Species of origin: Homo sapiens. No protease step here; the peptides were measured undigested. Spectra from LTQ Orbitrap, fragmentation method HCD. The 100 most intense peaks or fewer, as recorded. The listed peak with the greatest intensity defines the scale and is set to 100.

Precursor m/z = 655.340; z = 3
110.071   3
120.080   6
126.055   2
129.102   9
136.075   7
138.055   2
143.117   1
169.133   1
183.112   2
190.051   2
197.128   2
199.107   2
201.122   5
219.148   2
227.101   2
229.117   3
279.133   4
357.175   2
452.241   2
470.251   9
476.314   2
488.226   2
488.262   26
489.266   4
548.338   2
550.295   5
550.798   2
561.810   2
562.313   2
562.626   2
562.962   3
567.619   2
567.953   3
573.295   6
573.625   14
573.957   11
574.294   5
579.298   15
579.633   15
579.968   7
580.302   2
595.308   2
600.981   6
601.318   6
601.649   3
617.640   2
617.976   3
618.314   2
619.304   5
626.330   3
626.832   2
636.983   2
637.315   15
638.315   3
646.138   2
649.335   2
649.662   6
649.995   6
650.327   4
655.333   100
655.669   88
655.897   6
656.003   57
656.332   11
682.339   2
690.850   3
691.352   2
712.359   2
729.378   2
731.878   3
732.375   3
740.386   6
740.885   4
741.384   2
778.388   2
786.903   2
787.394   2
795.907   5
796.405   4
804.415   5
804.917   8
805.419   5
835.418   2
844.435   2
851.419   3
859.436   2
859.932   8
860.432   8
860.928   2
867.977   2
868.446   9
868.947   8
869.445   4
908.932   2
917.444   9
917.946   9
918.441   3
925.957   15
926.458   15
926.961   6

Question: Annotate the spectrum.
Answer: y2+ = 279.133, y8++ = 561.810, y9++ = 626.330, y10++ = 690.850, y11++ = 740.386, y12++ = 804.415, y13++ = 868.446, y13+++ = 579.298, y14++ = 925.957, y14+++ = 617.640, b2+ = 229.117, b3+ = 357.175, b11++ = 729.378, y10-NH3++ = 682.339, y11-NH3++ = 731.878, y12-NH3++ = 795.907, y13-H2O++ = 859.436, y13-NH3++ = 859.932, y14-NH3++ = 917.444, a2+ = 201.122, precursor-H2O+++ = 649.335, precursor-NH3+++ = 649.662, precursor+++ = 655.333, F immonium = 120.080, Y immonium = 136.075, y8++ iso1 = 562.313, y13+++ iso1 = 579.633, y13+++ iso2 = 579.968, y13+++ iso3 = 580.302, y14+++ iso1 = 617.976, y14+++ iso2 = 618.314, y9++ iso1 = 626.832, precursor-NH3+++ iso1 = 649.995, precursor-NH3+++ iso2 = 650.327, precursor+++ iso1 = 655.669, precursor+++ iso2 = 656.003, precursor+++ iso3 = 656.332, y10++ iso1 = 691.352, y11-NH3++ iso1 = 732.375, y11++ iso1 = 740.885, y11++ iso2 = 741.384, y12-NH3++ iso1 = 796.405, y12++ iso1 = 804.917, y12++ iso2 = 805.419, y13-NH3++ iso1 = 860.432, y13-NH3++ iso2 = 860.928, y13++ iso1 = 868.947, y13++ iso2 = 869.445, y14-NH3++ iso1 = 917.946, y14-NH3++ iso2 = 918.441, y14++ iso1 = 926.458, y14++ iso2 = 926.961

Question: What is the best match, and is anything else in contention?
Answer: {"LDQQVEEFRRRVEPY": "secure"}